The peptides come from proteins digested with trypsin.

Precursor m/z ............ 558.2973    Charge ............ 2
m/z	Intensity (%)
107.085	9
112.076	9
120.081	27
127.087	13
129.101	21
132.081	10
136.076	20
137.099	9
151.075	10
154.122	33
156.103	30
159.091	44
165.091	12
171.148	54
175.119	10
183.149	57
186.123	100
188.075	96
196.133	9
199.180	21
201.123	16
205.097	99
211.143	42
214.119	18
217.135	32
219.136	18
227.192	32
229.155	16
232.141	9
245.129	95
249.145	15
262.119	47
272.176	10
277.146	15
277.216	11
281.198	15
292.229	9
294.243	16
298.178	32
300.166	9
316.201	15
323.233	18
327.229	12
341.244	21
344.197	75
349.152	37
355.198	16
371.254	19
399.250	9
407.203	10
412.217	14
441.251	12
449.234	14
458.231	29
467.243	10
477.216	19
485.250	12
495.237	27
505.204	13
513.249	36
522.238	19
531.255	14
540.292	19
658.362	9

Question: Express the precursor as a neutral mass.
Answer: The calculation (m/z − 1.00728) × 2 returns 1114.580 Da.

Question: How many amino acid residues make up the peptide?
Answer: 10 residues.

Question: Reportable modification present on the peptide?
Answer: Negative.

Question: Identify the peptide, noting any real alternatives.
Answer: NVPFVPISGW
Match confidence: confident, 99%
Other possibilities: -

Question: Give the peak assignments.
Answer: y1 205.097; y2 262.119; y3 349.152; y6 658.362; b2 214.119; b5-NH3 540.292; a2 186.123; int PIS 298.178; int VPF 344.197; int PISG 355.198; int PFVP 441.251; F immonium 120.081; W immonium 159.091

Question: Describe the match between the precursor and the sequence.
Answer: Theoretical m/z 558.2978; mass error -1.0 ppm.

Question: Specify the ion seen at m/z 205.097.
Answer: mz=205.097; ion=y1; description=the last residue (W), charge 1+

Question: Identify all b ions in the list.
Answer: b2.

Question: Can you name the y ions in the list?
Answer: y1, y2, y3 and y6.